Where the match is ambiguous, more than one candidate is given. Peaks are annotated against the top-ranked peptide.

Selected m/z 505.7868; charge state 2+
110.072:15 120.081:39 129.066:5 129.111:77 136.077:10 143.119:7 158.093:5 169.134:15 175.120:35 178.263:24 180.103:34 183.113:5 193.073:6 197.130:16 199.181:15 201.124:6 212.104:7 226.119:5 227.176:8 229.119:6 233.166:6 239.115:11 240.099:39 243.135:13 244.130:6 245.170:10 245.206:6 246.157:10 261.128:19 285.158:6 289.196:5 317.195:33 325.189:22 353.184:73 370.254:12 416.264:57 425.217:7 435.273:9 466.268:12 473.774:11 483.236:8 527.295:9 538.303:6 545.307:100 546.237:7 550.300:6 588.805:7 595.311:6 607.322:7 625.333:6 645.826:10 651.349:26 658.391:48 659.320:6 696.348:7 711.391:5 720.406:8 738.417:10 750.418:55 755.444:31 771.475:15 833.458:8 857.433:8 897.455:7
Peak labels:
m/z 175.12: y1+
m/z 246.16: y2+
m/z 317.20: y3+
m/z 416.26: y4+
m/z 545.31: y5+
m/z 658.39: y6+
m/z 771.48: y7+
m/z 240.10: b2+
m/z 353.18: b3+
m/z 466.27: b4+
m/z 595.31: b5+
m/z 158.09: y1-NH3+
m/z 527.30: y5-H2O+
m/z 212.10: a2+
m/z 325.19: a3+
m/z 199.18: int. LL-CO
m/z 201.12: int. EV-CO
m/z 227.18: int. LL
m/z 229.12: int. EV
m/z 243.14: int. LE
Peptide candidates: {"[Gln->pyro-Glu]-QQLLEVAAR": "99%"}
Molecular formula: C44H75N13O14 | Calculated monoisotopic mass: 1009.5556 Da | Share of listed intensity explained: 47% | Bond coverage: 7 of 8 | Protein match: Probable transcriptional regulator protein, TetR family (RHE_CH03258, Q2K564) | Residues: 38-46 | Taxon: Rhizobium etli | Measured neutral mass: 1009.559 Da
Looks chimeric with: LM[Oxidation]VTDFIR (2+, m/z 505.77): b2+ 261.13, y3+ 435.27, y4+ 550.30, y5+ 651.35, y6+ 750.42, y7+ 897.46

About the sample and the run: The sample is from Rhizobium etli CFN 42. Experimental condition: strain: CFN42; material: bacteroids from root nodules; setting: symbiosis with Phaseolus vulgaris; time: 18 days post-inoculation. Cleaved with trypsin. Spectra were recorded on LTQ using HCD fragmentation.